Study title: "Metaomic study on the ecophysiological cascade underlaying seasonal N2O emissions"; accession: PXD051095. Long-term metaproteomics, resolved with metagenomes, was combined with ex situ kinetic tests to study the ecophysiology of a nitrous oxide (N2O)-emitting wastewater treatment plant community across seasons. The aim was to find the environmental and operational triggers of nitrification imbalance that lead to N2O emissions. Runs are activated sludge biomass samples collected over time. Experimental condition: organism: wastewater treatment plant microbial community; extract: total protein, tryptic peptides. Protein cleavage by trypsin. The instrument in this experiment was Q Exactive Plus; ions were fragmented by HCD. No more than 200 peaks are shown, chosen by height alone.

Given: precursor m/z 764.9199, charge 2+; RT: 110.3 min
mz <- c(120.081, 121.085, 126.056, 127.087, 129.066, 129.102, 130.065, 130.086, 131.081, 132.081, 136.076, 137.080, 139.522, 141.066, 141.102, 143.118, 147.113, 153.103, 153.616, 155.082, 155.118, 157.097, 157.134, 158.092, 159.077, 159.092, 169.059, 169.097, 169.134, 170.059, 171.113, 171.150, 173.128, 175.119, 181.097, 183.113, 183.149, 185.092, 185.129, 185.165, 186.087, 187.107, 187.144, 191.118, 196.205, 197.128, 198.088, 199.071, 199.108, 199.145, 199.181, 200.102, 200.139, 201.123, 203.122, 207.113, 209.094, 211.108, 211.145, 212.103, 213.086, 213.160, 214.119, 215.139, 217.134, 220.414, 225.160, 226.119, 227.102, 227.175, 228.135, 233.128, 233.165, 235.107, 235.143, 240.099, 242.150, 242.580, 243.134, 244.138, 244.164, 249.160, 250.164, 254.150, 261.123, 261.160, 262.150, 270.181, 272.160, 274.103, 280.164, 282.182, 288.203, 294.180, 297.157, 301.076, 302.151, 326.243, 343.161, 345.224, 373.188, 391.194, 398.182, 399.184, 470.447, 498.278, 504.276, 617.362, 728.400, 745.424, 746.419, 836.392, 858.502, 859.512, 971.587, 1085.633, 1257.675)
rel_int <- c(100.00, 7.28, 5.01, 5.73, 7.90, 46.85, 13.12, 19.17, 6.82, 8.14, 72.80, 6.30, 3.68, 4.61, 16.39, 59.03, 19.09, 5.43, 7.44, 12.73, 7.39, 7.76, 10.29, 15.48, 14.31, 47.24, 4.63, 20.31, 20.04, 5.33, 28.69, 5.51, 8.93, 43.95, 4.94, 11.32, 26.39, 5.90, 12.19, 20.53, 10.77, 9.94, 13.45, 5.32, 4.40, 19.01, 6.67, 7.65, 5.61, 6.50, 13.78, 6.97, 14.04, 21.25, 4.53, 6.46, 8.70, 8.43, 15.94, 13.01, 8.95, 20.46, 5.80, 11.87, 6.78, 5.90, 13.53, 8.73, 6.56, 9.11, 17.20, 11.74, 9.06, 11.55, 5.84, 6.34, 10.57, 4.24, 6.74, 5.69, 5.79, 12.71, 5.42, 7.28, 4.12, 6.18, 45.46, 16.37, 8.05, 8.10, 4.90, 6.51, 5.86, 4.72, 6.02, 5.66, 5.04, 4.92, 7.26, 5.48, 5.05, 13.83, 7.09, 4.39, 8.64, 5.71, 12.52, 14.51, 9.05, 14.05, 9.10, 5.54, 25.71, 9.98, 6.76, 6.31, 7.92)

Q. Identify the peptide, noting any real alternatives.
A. GITGDNLLQLLESR (confidence 99%)

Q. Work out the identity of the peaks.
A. 175.119 -> y1, 262.150 -> y2, 391.194 -> y3, 504.276 -> y4, 617.362 -> y5, 745.424 -> y6, 858.502 -> y7, 971.587 -> y8, 1085.633 -> y9, 1257.675 -> y11, 171.113 -> b2, 272.160 -> b3, 158.092 -> y1-NH3, 244.138 -> y2-H2O, 373.188 -> y3-H2O, 728.400 -> y6-NH3, 153.103 -> b2-H2O, 254.150 -> b3-H2O, 143.118 -> a2, 244.164 -> a3, 274.103 -> int(TGD), 343.161 -> int(DNL), 859.512 -> y7 isotope

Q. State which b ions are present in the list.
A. b2 and b3.